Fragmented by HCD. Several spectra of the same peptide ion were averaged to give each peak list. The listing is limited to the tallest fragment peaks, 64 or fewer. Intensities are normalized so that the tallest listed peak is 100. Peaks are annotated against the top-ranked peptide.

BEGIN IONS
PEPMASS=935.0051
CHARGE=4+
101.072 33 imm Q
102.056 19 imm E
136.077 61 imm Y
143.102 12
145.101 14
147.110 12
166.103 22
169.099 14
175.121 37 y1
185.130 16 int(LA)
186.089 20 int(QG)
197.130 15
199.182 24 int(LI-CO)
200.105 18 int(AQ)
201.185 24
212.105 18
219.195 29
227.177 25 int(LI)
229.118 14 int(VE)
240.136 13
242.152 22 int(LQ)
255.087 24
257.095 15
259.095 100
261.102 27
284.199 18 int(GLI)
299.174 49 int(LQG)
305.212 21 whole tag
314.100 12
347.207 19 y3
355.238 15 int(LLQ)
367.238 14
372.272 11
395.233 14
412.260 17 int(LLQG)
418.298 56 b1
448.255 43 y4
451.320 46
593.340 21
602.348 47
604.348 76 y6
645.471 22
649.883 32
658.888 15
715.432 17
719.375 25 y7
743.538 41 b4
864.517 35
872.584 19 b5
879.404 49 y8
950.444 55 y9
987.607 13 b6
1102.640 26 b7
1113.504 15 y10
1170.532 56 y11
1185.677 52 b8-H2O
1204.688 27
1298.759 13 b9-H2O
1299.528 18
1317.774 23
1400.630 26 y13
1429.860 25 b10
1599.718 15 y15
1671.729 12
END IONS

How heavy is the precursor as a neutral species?
Using (m/z − 1.00728) × 4, the mass is 3735.991 Da.

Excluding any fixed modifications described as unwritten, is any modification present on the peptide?
Yes, the peptide carries an iTRAQ 8-plex tag on the N-terminus and carbamidomethylation on C25.

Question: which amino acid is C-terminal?
It is arginine (R).

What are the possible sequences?
(+304.21)-ILIVEDDTLLLQGLILAAQTEGYAC(+57.02)DGVTTAR, 99%

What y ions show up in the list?
y1, y3, y4, y6, y7, y8, y9, y10, y11, y13 and y15.

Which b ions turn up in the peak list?
b1, b4, b5, b6, b7 and b10.

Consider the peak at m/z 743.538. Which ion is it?
m/z 743.538 is b4: the first 4 residues (ILIV), charge 1+.